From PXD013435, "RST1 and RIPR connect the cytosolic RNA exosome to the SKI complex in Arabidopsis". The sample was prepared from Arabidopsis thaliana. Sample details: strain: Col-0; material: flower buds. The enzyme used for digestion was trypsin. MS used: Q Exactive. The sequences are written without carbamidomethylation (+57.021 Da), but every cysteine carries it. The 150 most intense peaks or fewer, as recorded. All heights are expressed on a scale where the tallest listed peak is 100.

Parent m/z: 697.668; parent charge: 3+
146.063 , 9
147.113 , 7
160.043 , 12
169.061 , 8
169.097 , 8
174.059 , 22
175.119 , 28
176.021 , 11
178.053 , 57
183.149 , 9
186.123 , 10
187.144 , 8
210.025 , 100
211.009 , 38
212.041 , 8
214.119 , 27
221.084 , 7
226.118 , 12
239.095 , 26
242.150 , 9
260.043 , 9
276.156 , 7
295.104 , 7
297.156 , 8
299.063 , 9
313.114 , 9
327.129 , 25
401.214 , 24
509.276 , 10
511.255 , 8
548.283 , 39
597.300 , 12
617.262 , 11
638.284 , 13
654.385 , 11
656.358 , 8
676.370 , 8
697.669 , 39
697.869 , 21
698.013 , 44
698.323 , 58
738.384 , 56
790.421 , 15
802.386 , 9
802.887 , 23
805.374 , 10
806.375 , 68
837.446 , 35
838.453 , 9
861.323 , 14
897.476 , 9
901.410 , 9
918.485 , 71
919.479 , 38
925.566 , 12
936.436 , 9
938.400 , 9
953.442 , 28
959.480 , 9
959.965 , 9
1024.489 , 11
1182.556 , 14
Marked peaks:
175.119: y1
401.214: y3
548.283: y4
676.370: y5
790.421: y6
918.485: y8
509.276: y9^2
802.386: y14^2
959.480: y17^2
174.059: b1
617.262: b5
861.323: b7
146.063: a1
697.669: prec^3
Top hit: [Acetyl]-MEGKEEDVNVGANKFPER [almost certain]
Monoisotopic mass: 2089.9739 Da